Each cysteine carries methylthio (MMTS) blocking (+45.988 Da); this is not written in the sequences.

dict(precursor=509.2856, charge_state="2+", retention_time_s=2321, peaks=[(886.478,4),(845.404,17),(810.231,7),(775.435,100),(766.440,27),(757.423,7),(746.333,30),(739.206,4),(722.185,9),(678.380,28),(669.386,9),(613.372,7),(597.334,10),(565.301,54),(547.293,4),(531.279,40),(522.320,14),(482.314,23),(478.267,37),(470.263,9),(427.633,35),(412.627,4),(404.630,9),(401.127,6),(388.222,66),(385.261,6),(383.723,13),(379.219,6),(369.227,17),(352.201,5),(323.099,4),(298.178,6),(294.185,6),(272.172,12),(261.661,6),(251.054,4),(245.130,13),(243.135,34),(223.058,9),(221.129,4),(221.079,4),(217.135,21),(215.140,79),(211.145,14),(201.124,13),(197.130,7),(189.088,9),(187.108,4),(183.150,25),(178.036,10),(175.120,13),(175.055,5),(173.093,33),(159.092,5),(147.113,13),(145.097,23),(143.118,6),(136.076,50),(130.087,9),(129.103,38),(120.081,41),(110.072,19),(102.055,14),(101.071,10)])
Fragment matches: 102.06 (E immonium), 120.08 (F immonium), 129.10 (y1-H2O), 130.09 (y1-NH3), 147.11 (y1), 183.15 (int. PL-CO), 201.12 (int. LS), 211.15 (int. PL), 215.14 (a2), 243.14 (b2), 294.19 (y2), 298.18 (int. PLS), 379.22 (y7-H2O^2), 388.22 (y7^2), 478.27 (y4), 547.29 (y5-H2O), 565.30 (y5), 678.38 (y6), 757.42 (y7-H2O), 775.44 (y7), 886.48 (y8-H2O)
Putative peptide: IEPLSPSFK, probability 99%
Mods: none | Molecular formula: C48H76N10O14 | Theoretical neutral mass: 1016.5542 Da | Error: +2.4 ppm | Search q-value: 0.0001 | Source protein: Carboxypeptidase S (CPS1, P27614) | Location: 66-74 | Neutral mass: 1016.557 Da

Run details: The biological material was derived from Saccharomyces cerevisiae. The study screens AMPylated (and phosphorylated) proteins in yeast mitochondria from wild-type cells and cells lacking the SelO-family AMPylase Fmp40. Percoll-purified mitochondria from both strains were analysed label-free, alongside Trx3-myc pull-downs from both backgrounds. A role for Atp16 serine 29 modification in ATP synthase coupling was then tested with point mutants. Recorded for this sample: material: mitochondria; method: Orbitrap Exploris 480, DDA positive mode. The peptides result from digestion with trypsin.